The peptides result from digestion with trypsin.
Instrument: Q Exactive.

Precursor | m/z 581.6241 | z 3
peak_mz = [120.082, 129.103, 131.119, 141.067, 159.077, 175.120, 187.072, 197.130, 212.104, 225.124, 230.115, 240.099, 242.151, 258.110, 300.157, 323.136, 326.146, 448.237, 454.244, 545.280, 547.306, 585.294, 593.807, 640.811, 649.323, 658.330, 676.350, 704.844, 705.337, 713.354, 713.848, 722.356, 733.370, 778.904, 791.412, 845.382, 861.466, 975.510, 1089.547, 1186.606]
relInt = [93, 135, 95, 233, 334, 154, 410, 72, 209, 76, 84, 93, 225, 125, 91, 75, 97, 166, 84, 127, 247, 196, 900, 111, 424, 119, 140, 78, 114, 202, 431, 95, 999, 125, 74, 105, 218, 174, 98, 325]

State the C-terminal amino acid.
Arginine, R.

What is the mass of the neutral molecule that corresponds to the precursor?
1741.850 Da [(m/z − 1.00728) × 3].

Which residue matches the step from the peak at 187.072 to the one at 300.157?
Observed 113.085, residue mass 113.084, matched to leucine or isoleucine (L/I).

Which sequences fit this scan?
GEIQEPNNKGEVC[Carbamidomethyl]IR
Posterior probability: 99%

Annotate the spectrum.
y1 (175.120), y3 (448.237), y4 (547.306), y5 (676.350), y6 (733.370), y7 (861.466), y8 (975.510), y9 (1089.547), y9(2+) (545.280), y10 (1186.606), y10(2+) (593.807), y11(2+) (658.330), y12(2+) (722.356), y13(2+) (778.904), b2 (187.072), b3 (300.157), y10-NH3(2+) (585.294), y11-H2O(2+) (649.323), y12-H2O(2+) (713.354), y12-NH3(2+) (713.848), a2 (159.077), int PN (212.104), int QE-CO (230.115), int QE-H2O (240.099), int IQ (242.151), int QE (258.110), int PNN (326.146), int PNNK (454.244)

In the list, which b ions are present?
b2 and b3.

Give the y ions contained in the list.
y1, y3, y4, y5, y6, y7, y8, y9, y10, y11, y12 and y13.

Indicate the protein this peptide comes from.
Oxalate--CoA ligase (AAE3, Q9SMT7), residues 352 to 366 (other genes whose proteins hold it: 2).